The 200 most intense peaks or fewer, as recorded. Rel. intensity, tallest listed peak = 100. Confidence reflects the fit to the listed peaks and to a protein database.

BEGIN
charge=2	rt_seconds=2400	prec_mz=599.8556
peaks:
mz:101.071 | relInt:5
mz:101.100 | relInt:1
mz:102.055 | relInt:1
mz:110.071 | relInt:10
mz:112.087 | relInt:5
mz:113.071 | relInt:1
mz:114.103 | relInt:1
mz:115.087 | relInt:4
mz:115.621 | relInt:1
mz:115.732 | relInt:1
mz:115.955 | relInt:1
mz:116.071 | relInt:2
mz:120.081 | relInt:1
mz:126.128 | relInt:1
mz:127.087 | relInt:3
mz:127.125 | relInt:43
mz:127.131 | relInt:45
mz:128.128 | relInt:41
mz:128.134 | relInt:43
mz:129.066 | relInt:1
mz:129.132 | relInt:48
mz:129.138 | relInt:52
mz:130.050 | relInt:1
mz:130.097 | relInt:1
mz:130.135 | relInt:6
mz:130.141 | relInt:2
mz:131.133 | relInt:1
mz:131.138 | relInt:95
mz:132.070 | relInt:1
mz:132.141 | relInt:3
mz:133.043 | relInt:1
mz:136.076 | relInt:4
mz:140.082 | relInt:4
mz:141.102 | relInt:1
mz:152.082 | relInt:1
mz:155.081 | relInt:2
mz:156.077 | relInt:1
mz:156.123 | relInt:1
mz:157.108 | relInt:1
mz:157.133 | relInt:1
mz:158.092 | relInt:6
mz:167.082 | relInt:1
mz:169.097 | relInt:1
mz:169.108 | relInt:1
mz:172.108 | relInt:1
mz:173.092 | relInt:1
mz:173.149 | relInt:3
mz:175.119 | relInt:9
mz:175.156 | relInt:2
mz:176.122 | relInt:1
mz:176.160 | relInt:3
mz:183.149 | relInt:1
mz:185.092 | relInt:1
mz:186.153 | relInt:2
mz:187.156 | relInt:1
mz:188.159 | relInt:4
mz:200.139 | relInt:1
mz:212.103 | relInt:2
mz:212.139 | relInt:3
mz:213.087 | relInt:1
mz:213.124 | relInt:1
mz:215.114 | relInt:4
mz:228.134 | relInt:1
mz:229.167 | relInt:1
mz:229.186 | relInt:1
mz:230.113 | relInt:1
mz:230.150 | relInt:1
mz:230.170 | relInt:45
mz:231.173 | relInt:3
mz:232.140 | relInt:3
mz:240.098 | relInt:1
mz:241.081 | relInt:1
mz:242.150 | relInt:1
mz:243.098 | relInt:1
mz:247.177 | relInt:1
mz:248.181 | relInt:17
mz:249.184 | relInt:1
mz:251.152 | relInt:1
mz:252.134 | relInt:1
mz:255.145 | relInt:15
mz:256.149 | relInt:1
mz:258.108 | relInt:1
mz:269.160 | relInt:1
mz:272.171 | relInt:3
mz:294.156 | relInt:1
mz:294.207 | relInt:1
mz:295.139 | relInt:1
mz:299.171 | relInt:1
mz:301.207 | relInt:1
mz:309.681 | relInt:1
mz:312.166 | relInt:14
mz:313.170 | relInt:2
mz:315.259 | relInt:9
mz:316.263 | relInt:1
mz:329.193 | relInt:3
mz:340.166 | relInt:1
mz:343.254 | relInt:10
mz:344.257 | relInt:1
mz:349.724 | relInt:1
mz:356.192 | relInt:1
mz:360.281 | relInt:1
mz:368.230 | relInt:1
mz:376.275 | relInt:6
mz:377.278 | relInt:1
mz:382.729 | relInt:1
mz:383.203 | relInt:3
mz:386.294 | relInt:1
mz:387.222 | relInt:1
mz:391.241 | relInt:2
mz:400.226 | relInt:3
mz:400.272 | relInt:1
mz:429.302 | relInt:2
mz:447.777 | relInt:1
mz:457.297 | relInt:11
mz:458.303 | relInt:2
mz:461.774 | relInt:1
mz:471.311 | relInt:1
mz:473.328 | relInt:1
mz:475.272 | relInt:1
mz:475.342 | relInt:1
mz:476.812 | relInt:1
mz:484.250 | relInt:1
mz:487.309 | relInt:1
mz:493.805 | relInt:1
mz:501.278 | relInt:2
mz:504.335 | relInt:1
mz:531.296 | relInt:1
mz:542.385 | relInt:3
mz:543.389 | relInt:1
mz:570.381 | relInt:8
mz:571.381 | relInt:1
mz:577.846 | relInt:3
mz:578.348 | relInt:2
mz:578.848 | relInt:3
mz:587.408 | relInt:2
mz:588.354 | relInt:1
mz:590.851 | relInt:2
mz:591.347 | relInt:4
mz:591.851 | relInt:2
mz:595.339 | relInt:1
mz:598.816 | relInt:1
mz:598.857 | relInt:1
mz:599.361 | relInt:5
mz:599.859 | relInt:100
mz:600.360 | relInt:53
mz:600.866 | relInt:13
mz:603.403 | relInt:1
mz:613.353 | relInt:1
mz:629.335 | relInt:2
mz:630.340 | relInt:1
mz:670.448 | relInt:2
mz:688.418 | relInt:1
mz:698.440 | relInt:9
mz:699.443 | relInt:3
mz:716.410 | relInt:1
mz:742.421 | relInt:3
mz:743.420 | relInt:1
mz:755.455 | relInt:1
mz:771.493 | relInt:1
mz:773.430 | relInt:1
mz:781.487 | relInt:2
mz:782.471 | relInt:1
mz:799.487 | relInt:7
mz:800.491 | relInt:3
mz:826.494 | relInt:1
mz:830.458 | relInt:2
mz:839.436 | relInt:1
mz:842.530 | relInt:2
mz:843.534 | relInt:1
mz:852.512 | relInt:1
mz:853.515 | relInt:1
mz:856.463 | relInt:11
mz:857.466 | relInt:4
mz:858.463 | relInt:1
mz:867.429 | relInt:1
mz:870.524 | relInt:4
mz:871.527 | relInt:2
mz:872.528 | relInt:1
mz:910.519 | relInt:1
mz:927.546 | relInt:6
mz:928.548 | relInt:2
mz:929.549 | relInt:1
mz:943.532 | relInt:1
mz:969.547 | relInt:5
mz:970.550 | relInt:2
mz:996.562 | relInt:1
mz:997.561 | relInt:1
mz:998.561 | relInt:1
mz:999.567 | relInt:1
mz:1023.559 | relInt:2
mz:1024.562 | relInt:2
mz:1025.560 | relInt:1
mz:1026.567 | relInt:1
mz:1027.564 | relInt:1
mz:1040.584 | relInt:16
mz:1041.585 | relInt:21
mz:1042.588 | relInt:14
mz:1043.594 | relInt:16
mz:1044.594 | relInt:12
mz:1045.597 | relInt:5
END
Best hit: (tmt)-LNLQTAGPR - 0.99
PTMs: a TMT 6/10/11-plex tag on the N-terminus
Matched intensity: 75%
Backbone bonds with an ion: 8 of 8
From protein: Catalase (CAT, I3K4Z4)
Residues: 39-47
Protein's organism: Oreochromis niloticus
Stretches of unproven order: none
Fragment matches: 101.071 [imm(Q)], 112.087 [imm(R-NH3)], 126.128 [reporter], 127.125 [reporter], 127.131 [reporter], 128.128 [reporter], 128.134 [reporter], 129.132 [reporter], 129.138 [reporter], 130.135 [reporter], 130.141 [reporter], 131.133 [reporter], 131.138 [reporter], 132.141 [reporter M+1], 157.108 [y1-H2O], 158.092 [y1-NH3], 175.119 [y1], 176.122 [y1 M+1], 212.103 [internal TAG-H2O], 230.113 [internal TAG], 230.170 [cleaved tag], 231.173 [cleaved tag M+1], 255.145 [y2-NH3], 256.149 [y2-NH3 M+1], 272.171 [y2], 312.166 [y3-NH3], 313.170 [y3-NH3 M+1], 315.259 [a1], 316.263 [a1 M+1], 329.193 [y3], 343.254 [b1], 344.257 [b1 M+1], 356.192 [internal NLQ], 383.203 [y4-NH3], 400.226 [y4], 429.302 [a2], 457.297 [b2], 458.303 [b2 M+1], 484.250 [y5-NH3], 501.278 [y5], 542.385 [a3], 543.389 [a3 M+1], 570.381 [b3], 571.381 [b3 M+1], 590.851 [precursor-H2O++], 591.347 [precursor-NH3++], 591.851 [precursor-NH3++ M+1], 599.859 [precursor++], 600.360 [precursor++ M+1], 600.866 [precursor++ M+2], 629.335 [y6], 630.340 [y6 M+1], 670.448 [a4], 698.440 [b4], 699.443 [b4 M+1], 742.421 [y7], 743.420 [y7 M+1], 771.493 [a5], 799.487 [b5], 800.491 [b5 M+1], 839.436 [y8-NH3], 842.530 [a6], 843.534 [a6 M+1], 852.512 [b6-H2O], 853.515 [b6-H2O M+1], 856.463 [y8], 857.466 [y8 M+1], 858.463 [y8 M+2], 870.524 [b6], 871.527 [b6 M+1], 872.528 [b6 M+2], 910.519 [b7-NH3], 927.546 [b7], 928.548 [b7 M+1], 929.549 [b7 M+2]

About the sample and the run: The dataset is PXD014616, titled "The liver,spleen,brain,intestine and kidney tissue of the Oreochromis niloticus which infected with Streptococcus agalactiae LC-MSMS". Organism(s): Oreochromis niloticus niloticus. Experimental condition: fraction: 10. Proteins were cut into peptides with trypsin. Which instrument and fragmentation? Q Exactive and HCD.